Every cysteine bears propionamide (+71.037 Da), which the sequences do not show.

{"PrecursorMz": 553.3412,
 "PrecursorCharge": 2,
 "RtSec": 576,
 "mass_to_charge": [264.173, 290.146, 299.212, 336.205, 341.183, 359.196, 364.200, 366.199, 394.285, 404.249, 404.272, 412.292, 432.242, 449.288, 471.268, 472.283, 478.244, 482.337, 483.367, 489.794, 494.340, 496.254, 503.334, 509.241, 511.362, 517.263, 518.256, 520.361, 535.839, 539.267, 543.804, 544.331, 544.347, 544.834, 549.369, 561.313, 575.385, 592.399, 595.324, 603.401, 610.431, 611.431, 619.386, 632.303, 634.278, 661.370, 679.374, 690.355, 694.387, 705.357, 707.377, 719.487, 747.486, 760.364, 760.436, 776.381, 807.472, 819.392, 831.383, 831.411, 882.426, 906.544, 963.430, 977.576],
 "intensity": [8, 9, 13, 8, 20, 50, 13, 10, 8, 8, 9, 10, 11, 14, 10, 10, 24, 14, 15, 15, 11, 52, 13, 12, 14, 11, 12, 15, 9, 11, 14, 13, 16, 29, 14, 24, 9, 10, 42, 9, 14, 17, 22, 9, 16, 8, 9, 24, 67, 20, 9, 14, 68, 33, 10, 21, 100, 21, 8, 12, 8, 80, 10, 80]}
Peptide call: KAVLVVHPDK (high)
Modified residues: none
Calculated mass: 1104.6655 Da
Precursor mass error: +2.1 ppm
Matched intensity: 56%
Bond coverage: 7 of 9
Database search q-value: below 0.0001
Identified fragments: 359.196 = y3 +PDK, 496.254 = y4 +H, 595.324 = y5 +V, 694.387 = y6 +V, 807.472 = y7 +L, 906.544 = y8 +V, 977.576 = y9 +A, 299.212 = b3 +KAV, 412.292 = b4 +L, 511.362 = b5 +V, 610.431 = b6 +V, 747.486 = b7 +H, 341.183 = y3-18, 478.244 = y4-18, 394.285 = b4-18, 494.340 = b5-17, 483.367 = a5, 544.331 = prec-18(2+), 544.834 = prec-17(2+), 336.205 = internal-VVH, 449.288 = internal-LVVH

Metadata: The sample derives from Homo sapiens. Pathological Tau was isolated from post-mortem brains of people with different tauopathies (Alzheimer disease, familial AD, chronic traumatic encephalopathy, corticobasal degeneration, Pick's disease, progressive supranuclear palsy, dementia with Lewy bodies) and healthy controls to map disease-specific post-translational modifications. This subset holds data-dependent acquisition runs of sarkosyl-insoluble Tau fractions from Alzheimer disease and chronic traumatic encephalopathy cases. The sample: material: cerebral cortex; clinical group: chronic traumatic encephalopathy; extract: sarkosyl-insoluble fraction. Peptides were generated by digestion with trypsin. For these measurements the instrument was timsTOF Pro.